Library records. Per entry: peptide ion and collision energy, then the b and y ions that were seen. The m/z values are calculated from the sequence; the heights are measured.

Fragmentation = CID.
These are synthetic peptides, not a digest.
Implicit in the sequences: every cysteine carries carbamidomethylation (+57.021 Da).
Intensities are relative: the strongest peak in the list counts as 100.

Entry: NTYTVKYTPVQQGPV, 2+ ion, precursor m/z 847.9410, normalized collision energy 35
272.160	7	y(3)
379.161	1	b(3)
400.219	6	y(4)
480.209	3	b(4)
528.278	10	y(5)
579.277	5	b(5)
627.346	2	y(6)
648.335	2	b(11)^2+
658.864	4	y(12)^2+
707.372	6	b(6)
712.364	9	b(12)^2+
724.399	100	y(7)
740.875	17	b(13)^2+
789.402	26	b(14)^2+
790.920	17	y(14)^2+
825.446	22	y(8)
870.436	10	b(7)
971.483	90	b(8)
988.510	10	y(9)
1068.536	2	b(9)
1116.605	15	y(10)
1167.604	19	b(10)
1215.673	4	y(11)
1295.663	14	b(11)
1316.721	4	y(12)
1423.722	19	b(12)
1480.743	11	b(13)

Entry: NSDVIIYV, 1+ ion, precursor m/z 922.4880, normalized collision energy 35
281.150	1	y(2)
317.109	3	b(3)
416.178	11	b(4)
507.318	5	y(4)
529.262	50	b(5)
642.346	95	b(6)
721.413	1	y(6)
805.409	100	b(7)

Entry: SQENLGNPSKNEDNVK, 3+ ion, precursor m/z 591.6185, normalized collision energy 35
180.616	3	y(3)^2+
216.098	16	b(2)
246.181	1	y(2)
345.140	4	b(3)
360.224	5	y(3)
423.719	1	y(7)^2+
459.183	3	b(4)
467.235	1	y(8)^2+
475.251	7	y(4)
515.762	1	y(9)^2+
528.259	4	b(10)^2+
572.267	41	b(5)
585.281	1	b(11)^2+
601.294	62	y(11)^2+
604.294	6	y(5)
629.289	5	b(6)
649.802	3	b(12)^2+
657.836	22	y(12)^2+
707.316	3	b(13)^2+
714.857	44	y(13)^2+
718.337	15	y(6)
764.337	2	b(14)^2+
779.379	100	y(14)^2+
813.871	4	b(15)^2+
840.385	1	b(8)
843.408	1	y(15)^2+
927.417	1	b(9)
1055.512	2	b(10)
1144.559	1	y(10)
1201.581	2	y(11)

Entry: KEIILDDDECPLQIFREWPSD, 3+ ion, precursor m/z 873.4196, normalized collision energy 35
318.130	10	y(3)
504.209	2	y(4)
694.354	1	y(11)^2+
785.377	3	b(13)^2+
789.353	2	y(6)
841.919	5	b(14)^2+
915.453	1	b(15)^2+
936.421	3	y(7)
993.504	4	b(16)^2+
1049.505	3	y(8)
1058.025	11	b(17)^2+
1151.065	100	b(18)^2+
1231.551	1	b(10)

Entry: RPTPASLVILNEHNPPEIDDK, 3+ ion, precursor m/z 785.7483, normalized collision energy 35
226.634	2	b(4)^2+
245.629	2	y(4)^2+
254.161	3	b(2)
262.140	7	y(2)
310.150	2	y(5)^2+
355.209	4	b(3)
358.677	2	y(6)^2+
362.211	3	b(7)^2+
377.167	4	y(3)
407.203	2	y(7)^2+
411.745	4	b(8)^2+
452.262	6	b(4)
464.225	2	y(8)^2+
468.287	5	b(9)^2+
490.251	10	y(4)
523.299	7	b(5)
524.829	18	b(10)^2+
532.754	7	y(9)^2+
597.275	6	y(10)^2+
610.331	4	b(6)
619.293	4	y(5)
646.372	9	b(12)^2+
654.297	21	y(11)^2+
710.839	13	y(12)^2+
714.902	16	b(13)^2+
716.346	16	y(6)
723.415	18	b(7)
767.381	58	y(13)^2+
771.923	100	b(14)^2+
813.399	56	y(7)
820.449	8	b(15)^2+
822.483	20	b(8)
868.976	3	b(16)^2+
873.457	2	y(15)^2+
916.973	6	y(16)^2+
927.442	25	y(8)
933.497	24	b(17)^2+
935.567	14	b(9)
952.492	6	y(17)^2+
990.039	8	b(18)^2+
1001.018	4	y(18)^2+
1047.553	54	b(19)^2+
1048.651	30	b(10)
1051.542	4	y(19)^2+
1064.501	11	y(9)
1100.068	8	y(20)^2+
1105.066	31	b(20)^2+
1162.694	7	b(11)
1193.543	3	y(10)
1291.737	13	b(12)
1307.586	8	y(11)
1420.670	3	y(12)
1428.796	2	b(13)
1542.839	8	b(14)

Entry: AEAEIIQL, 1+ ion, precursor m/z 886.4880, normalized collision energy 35
272.124	4	b(3)
373.245	7	y(3)
401.167	7	b(4)
486.329	12	y(4)
514.251	51	b(5)
615.371	3	y(5)
627.335	100	b(6)
686.408	5	y(6)
755.393	76	b(7)